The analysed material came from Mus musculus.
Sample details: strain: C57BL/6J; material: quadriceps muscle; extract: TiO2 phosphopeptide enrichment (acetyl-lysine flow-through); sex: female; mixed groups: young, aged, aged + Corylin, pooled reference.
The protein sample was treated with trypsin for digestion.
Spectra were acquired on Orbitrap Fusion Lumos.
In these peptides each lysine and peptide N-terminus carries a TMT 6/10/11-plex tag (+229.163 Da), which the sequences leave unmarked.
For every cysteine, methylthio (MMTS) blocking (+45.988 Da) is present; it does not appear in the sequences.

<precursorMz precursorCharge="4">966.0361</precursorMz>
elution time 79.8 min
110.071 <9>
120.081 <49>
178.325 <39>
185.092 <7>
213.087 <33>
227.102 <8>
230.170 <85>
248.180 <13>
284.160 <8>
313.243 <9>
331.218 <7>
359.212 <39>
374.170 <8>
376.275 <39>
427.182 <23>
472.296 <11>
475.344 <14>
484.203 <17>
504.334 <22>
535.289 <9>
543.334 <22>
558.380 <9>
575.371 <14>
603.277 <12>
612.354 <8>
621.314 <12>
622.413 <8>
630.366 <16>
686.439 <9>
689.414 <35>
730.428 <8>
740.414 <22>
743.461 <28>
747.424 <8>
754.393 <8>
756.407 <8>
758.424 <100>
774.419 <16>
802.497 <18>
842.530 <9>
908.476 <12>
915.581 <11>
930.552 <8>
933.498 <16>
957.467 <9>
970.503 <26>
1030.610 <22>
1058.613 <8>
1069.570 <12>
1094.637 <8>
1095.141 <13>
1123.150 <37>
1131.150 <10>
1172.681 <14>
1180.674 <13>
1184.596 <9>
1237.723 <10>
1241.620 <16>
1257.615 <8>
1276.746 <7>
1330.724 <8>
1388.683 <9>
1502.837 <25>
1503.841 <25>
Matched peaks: -
Best match: none found
Precursor neutral mass: 3860.115 Da